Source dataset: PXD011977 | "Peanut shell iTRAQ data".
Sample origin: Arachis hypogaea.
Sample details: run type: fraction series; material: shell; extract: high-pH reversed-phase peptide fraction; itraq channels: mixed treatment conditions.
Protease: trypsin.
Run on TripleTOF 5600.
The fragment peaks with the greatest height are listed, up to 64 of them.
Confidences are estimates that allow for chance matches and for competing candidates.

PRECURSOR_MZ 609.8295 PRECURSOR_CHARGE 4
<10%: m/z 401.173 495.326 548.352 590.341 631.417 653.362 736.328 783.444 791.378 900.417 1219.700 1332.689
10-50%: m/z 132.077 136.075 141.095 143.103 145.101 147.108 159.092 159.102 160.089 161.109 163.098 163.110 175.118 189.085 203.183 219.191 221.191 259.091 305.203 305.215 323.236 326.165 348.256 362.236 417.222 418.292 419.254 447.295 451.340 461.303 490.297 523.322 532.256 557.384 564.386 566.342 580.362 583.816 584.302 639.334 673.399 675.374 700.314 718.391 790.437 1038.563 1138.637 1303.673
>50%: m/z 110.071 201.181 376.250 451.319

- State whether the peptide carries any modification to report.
  Yes. Modification(s): an iTRAQ 8-plex tag on the N-terminus and an iTRAQ 8-plex tag on K15.

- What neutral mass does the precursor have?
  From (m/z − 1.00728) × 4 we get 2435.289 Da.

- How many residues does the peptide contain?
  15 residues long.

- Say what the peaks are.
  451.319 (y1), 580.362 (y2), 376.250 (b1), 523.322 (b2), 1038.563 (b6), 583.816 (b7++), 1303.673 (b8), 348.256 (a1), 495.326 (a2), 110.071 (immonium H), 305.215 (intact tag)

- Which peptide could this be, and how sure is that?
  * [+304.2054]-AFPFRDQHFFASTEK[+304.2054] (prob. 0.99)

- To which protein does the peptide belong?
  NAD-dependent epimerase/dehydratase domain-containing protein (Ahy_A02g009633, A0A445EHL4), residues 320 to 334 (other genes whose proteins hold it: 1).